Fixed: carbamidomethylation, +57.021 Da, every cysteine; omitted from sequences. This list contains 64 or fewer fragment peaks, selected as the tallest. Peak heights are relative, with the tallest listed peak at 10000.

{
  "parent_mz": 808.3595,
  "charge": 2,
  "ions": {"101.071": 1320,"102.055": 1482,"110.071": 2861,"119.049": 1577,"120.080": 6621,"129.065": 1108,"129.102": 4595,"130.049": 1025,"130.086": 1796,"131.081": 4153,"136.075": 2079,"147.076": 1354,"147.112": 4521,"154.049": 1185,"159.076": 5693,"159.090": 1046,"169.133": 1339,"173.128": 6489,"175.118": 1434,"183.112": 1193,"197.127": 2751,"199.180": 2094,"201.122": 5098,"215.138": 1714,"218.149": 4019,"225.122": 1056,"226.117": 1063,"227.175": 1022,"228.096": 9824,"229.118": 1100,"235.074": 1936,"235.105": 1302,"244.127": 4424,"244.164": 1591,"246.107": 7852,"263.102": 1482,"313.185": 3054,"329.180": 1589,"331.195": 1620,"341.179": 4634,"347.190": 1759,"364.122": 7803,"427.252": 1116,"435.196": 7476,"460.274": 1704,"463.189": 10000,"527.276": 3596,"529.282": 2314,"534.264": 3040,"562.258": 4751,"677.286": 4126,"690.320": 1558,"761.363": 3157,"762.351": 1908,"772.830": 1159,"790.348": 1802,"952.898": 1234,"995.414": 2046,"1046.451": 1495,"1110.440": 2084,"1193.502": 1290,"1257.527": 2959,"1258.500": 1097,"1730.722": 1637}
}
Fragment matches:
147.11: y1 +K
218.15: y2 +A
347.19: y3 +E
460.27: y4 +I
690.32: y6 +DD
761.36: y7 +A
1257.53: y11
129.10: y1-H2O
130.09: y1-NH3
201.12: y2-NH3
329.18: y3-H2O
1046.45: y10-CH4SO
341.18: b4-H2O
102.06: Imm-E
120.08: Imm-F
Candidate: TASVFDSM[Oxidation]ADDIEAK, very strong
Modifications: oxidation on M8 | Molecular formula: C67H106N16O28S | Calculated monoisotopic mass: 1614.7083 Da | Precursor mass error: -2.4 ppm | Explained intensity: 26% | Cleavages seen: 7 of 14 | Observed mass: 1614.704 Da | Order not fixed by the main ion series: T1-V4, F5-M8

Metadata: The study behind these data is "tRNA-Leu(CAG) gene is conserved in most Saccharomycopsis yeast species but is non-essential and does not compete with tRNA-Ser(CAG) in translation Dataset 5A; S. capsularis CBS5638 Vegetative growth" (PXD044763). Source species: Saccharomycopsis capsularis. The study asks whether the tRNA-Leu(CAG) gene retained in Saccharomycopsis yeasts takes part in translation of CUG codons, which are normally read as serine. This dataset holds proteomics of S. capsularis strain CBS5638 grown vegetatively, with peptide fractions and a whole cell lysate analysed to check whether CUG sites are translated as Ser or Leu. Protease for the digest: trypsin. MS/MS acquired on Q Exactive. Multiply charged fragments may be listed at their singly charged m/z, since the data were charge-deconvoluted.